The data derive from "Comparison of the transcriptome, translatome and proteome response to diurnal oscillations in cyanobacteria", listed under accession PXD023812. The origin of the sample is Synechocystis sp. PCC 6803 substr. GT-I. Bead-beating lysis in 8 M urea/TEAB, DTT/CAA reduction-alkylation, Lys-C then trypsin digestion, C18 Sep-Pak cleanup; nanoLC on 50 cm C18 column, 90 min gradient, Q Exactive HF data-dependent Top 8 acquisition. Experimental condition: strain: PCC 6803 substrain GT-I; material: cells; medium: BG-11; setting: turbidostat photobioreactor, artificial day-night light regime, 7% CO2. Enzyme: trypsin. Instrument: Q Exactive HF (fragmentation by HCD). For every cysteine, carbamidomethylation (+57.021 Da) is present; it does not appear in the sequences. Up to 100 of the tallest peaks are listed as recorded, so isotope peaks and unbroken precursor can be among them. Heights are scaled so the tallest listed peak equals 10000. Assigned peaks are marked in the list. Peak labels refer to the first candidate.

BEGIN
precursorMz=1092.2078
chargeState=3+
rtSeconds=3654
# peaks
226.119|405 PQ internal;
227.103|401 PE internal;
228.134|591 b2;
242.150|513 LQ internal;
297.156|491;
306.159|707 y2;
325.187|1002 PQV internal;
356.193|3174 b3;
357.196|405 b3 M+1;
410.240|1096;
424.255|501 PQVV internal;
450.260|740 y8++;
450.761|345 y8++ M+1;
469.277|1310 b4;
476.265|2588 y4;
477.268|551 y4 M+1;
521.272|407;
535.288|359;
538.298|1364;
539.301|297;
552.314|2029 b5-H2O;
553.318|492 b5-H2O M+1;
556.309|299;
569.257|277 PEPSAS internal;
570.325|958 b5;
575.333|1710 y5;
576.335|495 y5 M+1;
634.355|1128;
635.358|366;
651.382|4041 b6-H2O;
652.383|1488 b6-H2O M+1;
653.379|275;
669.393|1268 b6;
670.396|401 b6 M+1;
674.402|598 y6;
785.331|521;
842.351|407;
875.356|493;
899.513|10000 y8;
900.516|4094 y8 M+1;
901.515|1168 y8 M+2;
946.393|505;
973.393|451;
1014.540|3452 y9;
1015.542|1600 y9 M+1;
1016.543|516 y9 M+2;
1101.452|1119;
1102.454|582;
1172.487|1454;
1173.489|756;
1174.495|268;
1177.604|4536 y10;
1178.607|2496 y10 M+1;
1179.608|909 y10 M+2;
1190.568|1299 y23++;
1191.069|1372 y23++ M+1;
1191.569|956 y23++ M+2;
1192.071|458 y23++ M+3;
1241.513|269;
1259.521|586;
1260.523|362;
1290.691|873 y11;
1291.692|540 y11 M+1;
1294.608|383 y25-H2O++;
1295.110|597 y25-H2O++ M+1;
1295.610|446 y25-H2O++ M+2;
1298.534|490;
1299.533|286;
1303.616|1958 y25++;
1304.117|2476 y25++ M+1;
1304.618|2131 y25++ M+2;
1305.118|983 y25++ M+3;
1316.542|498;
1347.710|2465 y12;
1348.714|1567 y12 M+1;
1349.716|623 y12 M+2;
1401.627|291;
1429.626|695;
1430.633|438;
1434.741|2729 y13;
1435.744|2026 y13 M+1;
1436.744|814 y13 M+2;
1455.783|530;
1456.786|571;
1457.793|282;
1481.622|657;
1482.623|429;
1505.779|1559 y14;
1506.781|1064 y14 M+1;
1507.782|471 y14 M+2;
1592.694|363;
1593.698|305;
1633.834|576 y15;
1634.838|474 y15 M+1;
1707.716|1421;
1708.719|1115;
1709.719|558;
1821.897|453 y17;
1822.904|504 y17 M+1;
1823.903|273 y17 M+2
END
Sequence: NLQITVPEPSASSEGMQASGLYDPQVVGLMR
Confidence: almost certain
Chemical formula: C140H228N38O48S2
Theoretical neutral mass: 3273.6010 Da
Explained intensity: 79%
Bond coverage: 19 of 30
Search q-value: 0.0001
Protein: Long-chain-fatty-acid CoA ligase (slr1609, P73004)
Location: 607-637
Taxon: Synechocystis sp.
Residues the ladder does not order: N1-L2, P7-E8, P9-E14, G15-M16, P24-Q25, G28-L29, M30-R31